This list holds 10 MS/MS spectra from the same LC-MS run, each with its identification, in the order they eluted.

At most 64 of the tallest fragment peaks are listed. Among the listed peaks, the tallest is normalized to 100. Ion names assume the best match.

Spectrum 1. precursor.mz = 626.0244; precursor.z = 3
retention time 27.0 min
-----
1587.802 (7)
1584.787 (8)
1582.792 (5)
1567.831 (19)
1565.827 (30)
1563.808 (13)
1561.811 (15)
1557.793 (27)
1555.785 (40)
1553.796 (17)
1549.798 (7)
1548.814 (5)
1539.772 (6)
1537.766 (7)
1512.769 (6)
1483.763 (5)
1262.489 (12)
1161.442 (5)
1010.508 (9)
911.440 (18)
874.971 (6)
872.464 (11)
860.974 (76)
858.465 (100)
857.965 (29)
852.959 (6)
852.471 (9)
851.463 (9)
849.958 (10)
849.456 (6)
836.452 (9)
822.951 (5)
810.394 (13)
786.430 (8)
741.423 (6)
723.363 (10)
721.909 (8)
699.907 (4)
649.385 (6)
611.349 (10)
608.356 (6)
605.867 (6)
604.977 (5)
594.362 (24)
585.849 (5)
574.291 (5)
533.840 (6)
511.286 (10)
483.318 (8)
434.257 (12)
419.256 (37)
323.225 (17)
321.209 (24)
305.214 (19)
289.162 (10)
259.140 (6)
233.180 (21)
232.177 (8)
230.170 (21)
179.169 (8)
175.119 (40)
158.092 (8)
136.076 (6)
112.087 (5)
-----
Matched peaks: 175.119 [y(1)], 723.363 [y(7)], 810.394 [y(8)], 911.440 [y(9)], 1010.508 [y(10)], 721.909 [y(11)++], 434.257 [b(1)], 483.318 [b(3)++], 533.840 [b(4)++], 605.867 [b(6)++], 649.385 [b(7)++], 699.907 [b(8)++], 158.092 [y(1)-NH3], 259.140 [y(2)-NH3], 741.423 [b(9)-H2O++], 112.087 [imm(R-NH3)], 305.214 [cleaved tag]
Top candidate: [+304.2071]-EK[+304.2071]VTSGSTTTTR
Probability correct: 99%
Intensity explained: 20%; Order not fixed by the main ion series: none

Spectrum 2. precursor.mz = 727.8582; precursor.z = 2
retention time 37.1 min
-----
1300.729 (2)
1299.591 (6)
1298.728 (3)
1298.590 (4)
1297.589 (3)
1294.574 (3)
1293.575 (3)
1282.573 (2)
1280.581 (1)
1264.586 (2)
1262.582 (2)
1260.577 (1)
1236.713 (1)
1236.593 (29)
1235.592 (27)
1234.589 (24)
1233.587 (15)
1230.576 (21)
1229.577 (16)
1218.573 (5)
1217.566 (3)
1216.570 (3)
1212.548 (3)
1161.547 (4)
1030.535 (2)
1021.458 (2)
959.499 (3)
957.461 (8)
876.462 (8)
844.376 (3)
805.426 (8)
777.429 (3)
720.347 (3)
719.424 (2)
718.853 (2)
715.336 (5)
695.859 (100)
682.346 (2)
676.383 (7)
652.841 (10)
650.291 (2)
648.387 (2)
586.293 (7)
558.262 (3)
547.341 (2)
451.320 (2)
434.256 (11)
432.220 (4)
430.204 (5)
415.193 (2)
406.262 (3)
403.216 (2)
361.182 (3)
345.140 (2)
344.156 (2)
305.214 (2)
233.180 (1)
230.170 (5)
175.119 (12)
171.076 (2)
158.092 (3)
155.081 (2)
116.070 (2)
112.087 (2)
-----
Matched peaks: 175.119 [y(1)], 361.182 [y(3)], 432.220 [y(4)], 650.291 [y(6)], 1021.458 [y(9)], 434.256 [b(1)], 547.341 [b(2)], 676.383 [b(3)], 805.426 [b(4)], 876.462 [b(5)], 158.092 [y(1)-NH3], 344.156 [y(3)-NH3], 415.193 [y(4)-NH3], 586.293 [y(6)-CH4SO], 715.336 [y(7)-CH4SO], 844.376 [y(8)-CH4SO], 957.461 [y(9)-CH4SO], 959.499 [b(6)-CH4SO], 1030.535 [b(7)-CH4SO], 1262.582 [b(9)-H2O], 406.262 [a(1)], 648.387 [a(3)], 777.429 [a(4)], 695.859 [parent-CH4SO++], 718.853 [parent-H2O++], 112.087 [imm(R-NH3)], 305.214 [cleaved tag]
Top candidate: [+304.2071]-ELEEAM[+15.9949]AGER
Probability correct: 99%
Intensity explained: 49%; Order not fixed by the main ion series: G8-E9

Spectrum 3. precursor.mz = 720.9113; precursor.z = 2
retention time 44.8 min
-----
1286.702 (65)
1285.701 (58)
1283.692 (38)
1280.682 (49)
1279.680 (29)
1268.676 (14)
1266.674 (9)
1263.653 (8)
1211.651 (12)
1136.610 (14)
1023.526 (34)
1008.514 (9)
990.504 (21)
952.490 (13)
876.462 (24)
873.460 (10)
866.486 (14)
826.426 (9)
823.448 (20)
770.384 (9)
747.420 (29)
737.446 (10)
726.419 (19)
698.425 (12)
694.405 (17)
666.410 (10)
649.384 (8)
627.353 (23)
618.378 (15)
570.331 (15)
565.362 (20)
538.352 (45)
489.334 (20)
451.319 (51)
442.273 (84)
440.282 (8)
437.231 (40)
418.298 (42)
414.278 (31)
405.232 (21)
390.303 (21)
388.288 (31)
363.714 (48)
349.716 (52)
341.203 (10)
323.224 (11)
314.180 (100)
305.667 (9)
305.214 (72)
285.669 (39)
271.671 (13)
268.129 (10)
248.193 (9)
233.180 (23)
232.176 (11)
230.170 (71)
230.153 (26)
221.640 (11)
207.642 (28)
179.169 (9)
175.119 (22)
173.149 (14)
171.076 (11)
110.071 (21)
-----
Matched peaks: 451.319 [y(1)], 565.362 [y(2)], 694.405 [y(3)], 823.448 [y(4)], 952.490 [y(5)], 1023.526 [y(6)], 418.298 [b(1)], 489.334 [b(2)], 618.378 [b(3)], 747.420 [b(4)], 876.462 [b(5)], 990.504 [b(6)], 390.303 [a(1)], 305.214 [cleaved tag]
Top candidate: [+304.2071]-LAEEENK[+304.2071]
Probability correct: 99%
Intensity explained: 24%; Order not fixed by the main ion series: none

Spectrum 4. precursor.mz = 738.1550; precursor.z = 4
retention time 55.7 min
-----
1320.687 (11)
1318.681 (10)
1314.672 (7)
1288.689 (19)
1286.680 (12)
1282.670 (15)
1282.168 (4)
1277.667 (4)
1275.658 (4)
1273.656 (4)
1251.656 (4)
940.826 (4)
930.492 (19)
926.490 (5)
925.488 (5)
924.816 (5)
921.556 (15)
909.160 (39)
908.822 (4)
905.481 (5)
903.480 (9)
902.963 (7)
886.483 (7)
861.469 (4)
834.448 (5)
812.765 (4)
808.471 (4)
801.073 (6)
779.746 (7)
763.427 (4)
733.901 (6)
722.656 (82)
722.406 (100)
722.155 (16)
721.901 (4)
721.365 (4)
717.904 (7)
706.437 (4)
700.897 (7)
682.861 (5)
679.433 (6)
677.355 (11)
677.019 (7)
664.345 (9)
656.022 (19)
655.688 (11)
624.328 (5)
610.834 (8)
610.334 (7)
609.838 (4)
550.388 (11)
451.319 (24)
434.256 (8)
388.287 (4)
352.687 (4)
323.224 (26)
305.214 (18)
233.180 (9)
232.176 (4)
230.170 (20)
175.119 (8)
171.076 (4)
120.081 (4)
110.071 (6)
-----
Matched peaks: 451.319 [y(1)], 550.388 [y(2)], 679.433 [y(3)], 808.471 [y(4)], 921.556 [y(5)], 434.256 [b(1)], 664.345 [b(3)], 721.365 [b(4)], 834.448 [b(5)], 624.328 [b(8)++], 677.019 [b(12)+++], 722.155 [parent-CH4SO++++], 733.901 [parent-NH3++++], 305.214 [cleaved tag], 677.355 [b(12)+++ isotope]
Top candidate: [+304.2071]-ETEGLRQEM[+15.9949]SK[+304.2071]DLEEVK[+304.2071]
Probability correct: 90%
Intensity explained: 21%; Order not fixed by the main ion series: T2-E3, R6-E8, M9-D12

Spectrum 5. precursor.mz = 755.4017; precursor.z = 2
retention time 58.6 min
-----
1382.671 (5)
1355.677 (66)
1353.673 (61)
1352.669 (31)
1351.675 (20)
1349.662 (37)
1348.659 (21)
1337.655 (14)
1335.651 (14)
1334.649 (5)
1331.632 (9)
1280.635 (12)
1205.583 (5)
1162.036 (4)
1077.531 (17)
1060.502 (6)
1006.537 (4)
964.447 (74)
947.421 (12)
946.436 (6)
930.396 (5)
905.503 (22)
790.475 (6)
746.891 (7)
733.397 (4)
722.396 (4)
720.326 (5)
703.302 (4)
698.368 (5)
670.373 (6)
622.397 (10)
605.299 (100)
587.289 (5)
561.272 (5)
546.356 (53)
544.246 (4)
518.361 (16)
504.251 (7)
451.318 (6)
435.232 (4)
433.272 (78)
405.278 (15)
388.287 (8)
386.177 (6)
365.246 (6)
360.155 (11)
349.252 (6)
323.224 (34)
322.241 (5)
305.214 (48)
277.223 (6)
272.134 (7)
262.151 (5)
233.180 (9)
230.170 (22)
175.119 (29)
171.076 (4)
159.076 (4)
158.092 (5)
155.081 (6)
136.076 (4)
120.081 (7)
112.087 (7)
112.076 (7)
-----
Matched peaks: 175.119 [y(1)], 504.251 [y(4)], 605.299 [y(5)], 720.326 [y(6)], 964.447 [y(8)], 1077.531 [y(9)], 433.272 [b(1)], 546.356 [b(2)], 790.475 [b(4)], 905.503 [b(5)], 158.092 [y(1)-NH3], 272.134 [y(2)-NH3], 386.177 [y(3)-NH3], 587.289 [y(5)-H2O], 703.302 [y(6)-NH3], 946.436 [y(8)-H2O], 947.421 [y(8)-NH3], 1060.502 [y(9)-NH3], 405.278 [a(1)], 518.361 [a(2)], 746.891 [parent-NH3++], 360.155 [int(PFD)], 112.087 [imm(R-NH3)], 120.081 [imm(F)], 305.214 [cleaved tag]
Top candidate: [+304.2071]-QIPFDTTNNR
Probability correct: 99%
Intensity explained: 53%; Order not fixed by the main ion series: P3-F4, T7-N9

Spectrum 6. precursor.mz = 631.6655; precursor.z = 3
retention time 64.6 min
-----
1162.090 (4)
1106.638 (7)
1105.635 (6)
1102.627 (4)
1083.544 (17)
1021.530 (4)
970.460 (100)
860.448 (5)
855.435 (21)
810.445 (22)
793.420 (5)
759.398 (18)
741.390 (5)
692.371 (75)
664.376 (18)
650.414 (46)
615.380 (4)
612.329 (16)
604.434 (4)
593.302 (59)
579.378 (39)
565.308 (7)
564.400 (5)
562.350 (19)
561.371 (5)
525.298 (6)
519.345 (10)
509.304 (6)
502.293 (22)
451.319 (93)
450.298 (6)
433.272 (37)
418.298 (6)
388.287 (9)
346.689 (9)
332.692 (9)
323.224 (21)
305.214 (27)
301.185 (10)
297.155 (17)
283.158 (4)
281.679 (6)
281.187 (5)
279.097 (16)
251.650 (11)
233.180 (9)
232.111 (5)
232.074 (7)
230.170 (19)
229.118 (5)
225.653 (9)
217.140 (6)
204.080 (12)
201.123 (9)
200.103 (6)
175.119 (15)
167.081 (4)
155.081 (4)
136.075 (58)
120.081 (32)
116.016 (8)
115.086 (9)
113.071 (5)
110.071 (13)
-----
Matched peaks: 451.319 [y(1)], 579.378 [y(2)], 650.414 [y(3)], 810.445 [y(4)], 433.272 [b(1)], 593.302 [b(2)], 692.371 [b(3)], 855.435 [b(4)], 970.460 [b(5)], 1083.544 [b(6)], 561.371 [y(2)-H2O], 562.350 [y(2)-NH3], 281.679 [y(2)-NH3++], 793.420 [y(4)-NH3], 1021.530 [y(6)-NH3], 565.308 [a(2)], 664.376 [a(3)], 200.103 [int(AQ)], 201.123 [int(DL-CO)], 204.080 [int(C[+57.0215]A-CO)], 229.118 [int(DL)], 232.074 [int(C[+57.0215]A)], 279.097 [int(YD)], 136.075 [imm(Y)], 305.214 [cleaved tag]
Top candidate: [+304.2071]-QC[+57.0215]VYDLC[+57.0215]AQK[+304.2071]
Probability correct: 99%
Intensity explained: 66%; Order not fixed by the main ion series: none

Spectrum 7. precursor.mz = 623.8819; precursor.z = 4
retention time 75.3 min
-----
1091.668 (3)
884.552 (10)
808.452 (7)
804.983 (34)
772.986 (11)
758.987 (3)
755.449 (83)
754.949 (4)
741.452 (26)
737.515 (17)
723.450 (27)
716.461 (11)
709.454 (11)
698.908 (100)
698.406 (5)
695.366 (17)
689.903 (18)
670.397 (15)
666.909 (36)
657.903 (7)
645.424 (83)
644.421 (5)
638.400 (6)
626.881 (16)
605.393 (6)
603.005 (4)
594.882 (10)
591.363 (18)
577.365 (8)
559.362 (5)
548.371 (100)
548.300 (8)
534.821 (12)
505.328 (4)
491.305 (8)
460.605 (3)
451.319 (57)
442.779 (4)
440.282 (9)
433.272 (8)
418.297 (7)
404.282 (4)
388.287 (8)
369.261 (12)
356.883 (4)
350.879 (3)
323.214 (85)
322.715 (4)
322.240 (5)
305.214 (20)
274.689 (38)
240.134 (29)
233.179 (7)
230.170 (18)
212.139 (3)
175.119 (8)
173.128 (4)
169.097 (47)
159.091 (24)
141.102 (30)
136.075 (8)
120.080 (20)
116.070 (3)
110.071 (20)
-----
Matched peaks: 451.319 [y(1)], 548.371 [y(2)], 274.689 [y(2)++], 645.424 [y(3)], 323.214 [y(3)++], 716.461 [y(4)], 884.552 [y(6)], 442.779 [y(6)++], 577.365 [y(9)++], 737.515 [b(1)], 369.261 [b(1)++], 491.305 [b(3)++], 534.821 [b(4)++], 591.363 [b(5)++], 626.881 [b(6)++], 670.397 [b(7)++], 698.908 [b(8)++], 755.449 [b(9)++], 804.983 [b(10)++], 689.903 [b(8)-H2O++], 141.102 [int(PA-CO)], 169.097 [int(PA)], 240.134 [int(PAA)], 305.214 [cleaved tag]
Top candidate: [+304.2071]-K[+304.2071]PM[+15.9949]SLASGLVPAAPPK[+304.2071]
Probability correct: 99%
Intensity explained: 70%; Order not fixed by the main ion series: P2-M3, P11-A12

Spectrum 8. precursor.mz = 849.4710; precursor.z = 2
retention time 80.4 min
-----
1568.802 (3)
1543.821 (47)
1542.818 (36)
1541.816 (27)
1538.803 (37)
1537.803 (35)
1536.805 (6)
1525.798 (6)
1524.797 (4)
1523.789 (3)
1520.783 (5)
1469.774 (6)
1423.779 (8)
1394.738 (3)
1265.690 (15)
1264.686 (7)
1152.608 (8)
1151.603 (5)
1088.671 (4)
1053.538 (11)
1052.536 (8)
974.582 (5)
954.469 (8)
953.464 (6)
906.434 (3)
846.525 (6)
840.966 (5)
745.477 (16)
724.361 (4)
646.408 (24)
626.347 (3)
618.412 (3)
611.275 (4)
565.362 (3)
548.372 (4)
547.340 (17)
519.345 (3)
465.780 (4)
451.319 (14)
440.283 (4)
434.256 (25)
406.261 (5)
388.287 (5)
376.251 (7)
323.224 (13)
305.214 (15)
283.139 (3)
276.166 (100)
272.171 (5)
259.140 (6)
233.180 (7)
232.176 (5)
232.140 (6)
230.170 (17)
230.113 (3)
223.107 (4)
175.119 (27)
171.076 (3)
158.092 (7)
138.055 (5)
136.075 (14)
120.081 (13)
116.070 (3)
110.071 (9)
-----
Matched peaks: 175.119 [y(1)], 276.166 [y(2)], 611.275 [y(5)], 724.361 [y(6)], 953.464 [y(8)], 1052.536 [y(9)], 1151.603 [y(10)], 1264.686 [y(11)], 434.256 [b(1)], 547.340 [b(2)], 646.408 [b(3)], 745.477 [b(4)], 846.525 [b(5)], 974.582 [b(6)], 158.092 [y(1)-NH3], 259.140 [y(2)-NH3], 406.261 [a(1)], 519.345 [a(2)], 618.412 [a(3)], 840.966 [parent-NH3++], 230.113 [int(TQ)], 136.075 [imm(Y)], 305.214 [cleaved tag], 1053.538 [y(9) isotope]
Top candidate: [+304.2071]-ELVVTQLGYDTR
Probability correct: 99%
Intensity explained: 45%; Order not fixed by the main ion series: G8-D10

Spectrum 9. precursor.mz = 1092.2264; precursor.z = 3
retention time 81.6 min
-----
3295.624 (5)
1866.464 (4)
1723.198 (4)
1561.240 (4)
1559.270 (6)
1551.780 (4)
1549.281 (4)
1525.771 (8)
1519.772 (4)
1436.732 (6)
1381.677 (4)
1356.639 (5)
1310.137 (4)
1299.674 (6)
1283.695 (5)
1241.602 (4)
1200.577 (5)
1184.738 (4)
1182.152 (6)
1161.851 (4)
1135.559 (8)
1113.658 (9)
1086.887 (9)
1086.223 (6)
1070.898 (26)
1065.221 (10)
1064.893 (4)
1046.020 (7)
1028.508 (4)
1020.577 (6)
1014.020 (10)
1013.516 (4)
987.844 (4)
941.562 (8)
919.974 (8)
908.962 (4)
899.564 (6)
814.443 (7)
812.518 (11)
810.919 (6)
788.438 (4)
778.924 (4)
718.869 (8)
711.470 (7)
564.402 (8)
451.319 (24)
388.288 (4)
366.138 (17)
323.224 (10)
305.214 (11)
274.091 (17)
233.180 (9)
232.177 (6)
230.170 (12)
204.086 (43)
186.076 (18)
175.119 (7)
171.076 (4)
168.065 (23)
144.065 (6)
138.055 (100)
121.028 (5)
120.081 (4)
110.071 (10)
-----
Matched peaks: 451.319 [y(1)], 564.402 [y(2)], 711.470 [y(3)], 812.518 [y(4)], 941.562 [y(5)], 1299.674 [y(8)], 1436.732 [y(9)], 718.869 [y(9)++], 899.564 [b(5)], 1113.658 [b(7)], 810.919 [b(11)++], 919.974 [b(13)++], 1046.020 [b(15)++], 1070.898 [parent-CH4SO+++], 1086.223 [parent-H2O+++], 110.071 [imm(H)], 120.081 [imm(F)], 305.214 [cleaved tag]
Top candidate: [+304.2071]-LVRPEVDVM[+15.9949]C[+57.0215]TAFHDNEETFLK[+304.2071]
Probability correct: 99%
Intensity explained: 28%; Order not fixed by the main ion series: L1-E5, V6-D7, V8-T11, A12-F13, N16-E17

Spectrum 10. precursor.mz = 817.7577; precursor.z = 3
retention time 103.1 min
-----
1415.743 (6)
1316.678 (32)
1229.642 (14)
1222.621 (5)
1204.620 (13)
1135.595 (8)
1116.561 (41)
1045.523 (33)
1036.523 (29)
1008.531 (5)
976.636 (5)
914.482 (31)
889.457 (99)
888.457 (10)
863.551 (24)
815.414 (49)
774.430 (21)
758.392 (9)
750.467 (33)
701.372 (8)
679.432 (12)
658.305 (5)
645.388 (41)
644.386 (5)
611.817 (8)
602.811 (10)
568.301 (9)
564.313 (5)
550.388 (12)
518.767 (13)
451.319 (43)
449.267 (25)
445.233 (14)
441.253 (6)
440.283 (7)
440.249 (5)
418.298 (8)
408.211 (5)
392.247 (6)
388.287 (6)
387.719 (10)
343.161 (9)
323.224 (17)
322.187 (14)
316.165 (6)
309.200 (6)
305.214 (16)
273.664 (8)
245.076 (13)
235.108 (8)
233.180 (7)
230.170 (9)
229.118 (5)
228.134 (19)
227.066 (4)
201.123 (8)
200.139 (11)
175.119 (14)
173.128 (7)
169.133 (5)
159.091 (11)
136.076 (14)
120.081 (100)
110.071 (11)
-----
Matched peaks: 175.119 [y(1)], 322.187 [y(2)], 564.313 [y(4)], 701.372 [y(5)], 758.392 [y(6)], 815.414 [y(7)], 408.211 [y(7)++], 914.482 [y(8)], 1045.523 [y(9)], 1116.561 [y(10)], 1229.642 [y(11)], 1316.678 [y(12)], 1415.743 [y(13)], 392.247 [b(1)], 449.267 [b(2)], 645.388 [b(4)], 774.430 [b(5)], 889.457 [b(6)], 1036.523 [b(7)], 1135.595 [b(8)], 1222.621 [b(9)], 1204.620 [b(9)-H2O], 1008.531 [a(7)], 173.128 [int(SL-CO)], 201.123 [int(SL)], 227.066 [int(ED-H2O)], 229.118 [int(VE)], 245.076 [int(ED)], 110.071 [imm(H)], 120.081 [imm(F)], 305.214 [cleaved tag]
Top candidate: [+304.2071]-SGPVEDFVSLAMVGGHLEFR
Probability correct: 99%
Intensity explained: 65%; Order not fixed by the main ion series: P3-V4, L17-E18

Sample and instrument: Organism: Homo sapiens. Cleavage enzyme: trypsin. Spectra from Orbitrap Exploris 480, fragmentation method HCD.